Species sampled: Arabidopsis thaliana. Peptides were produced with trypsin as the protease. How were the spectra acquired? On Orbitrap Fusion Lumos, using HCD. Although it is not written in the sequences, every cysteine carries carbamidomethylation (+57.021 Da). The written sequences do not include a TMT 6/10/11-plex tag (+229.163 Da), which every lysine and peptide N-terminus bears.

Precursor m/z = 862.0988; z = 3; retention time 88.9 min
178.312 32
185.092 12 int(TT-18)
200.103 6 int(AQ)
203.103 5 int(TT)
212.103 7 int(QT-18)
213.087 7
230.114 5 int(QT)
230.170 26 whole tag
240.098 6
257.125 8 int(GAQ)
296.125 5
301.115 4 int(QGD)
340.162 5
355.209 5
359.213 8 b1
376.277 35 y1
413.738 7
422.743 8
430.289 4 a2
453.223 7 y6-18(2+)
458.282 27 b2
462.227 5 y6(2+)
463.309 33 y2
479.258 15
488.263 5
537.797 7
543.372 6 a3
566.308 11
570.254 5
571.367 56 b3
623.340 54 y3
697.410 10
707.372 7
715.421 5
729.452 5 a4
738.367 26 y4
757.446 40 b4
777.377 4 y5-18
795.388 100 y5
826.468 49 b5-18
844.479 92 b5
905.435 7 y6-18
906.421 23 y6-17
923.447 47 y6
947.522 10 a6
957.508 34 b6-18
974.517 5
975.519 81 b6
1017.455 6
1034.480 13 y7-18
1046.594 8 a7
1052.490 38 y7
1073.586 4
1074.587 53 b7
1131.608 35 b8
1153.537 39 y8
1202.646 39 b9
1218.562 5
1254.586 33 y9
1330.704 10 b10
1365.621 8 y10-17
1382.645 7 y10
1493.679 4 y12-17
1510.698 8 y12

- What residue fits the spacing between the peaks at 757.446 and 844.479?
  Difference 87.033, in line with serine (S) (residue mass 87.032).

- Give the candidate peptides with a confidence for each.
  EVIWSMVGAQTTEQGDCSK, probability 99%

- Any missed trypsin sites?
  Missed cleavages: none.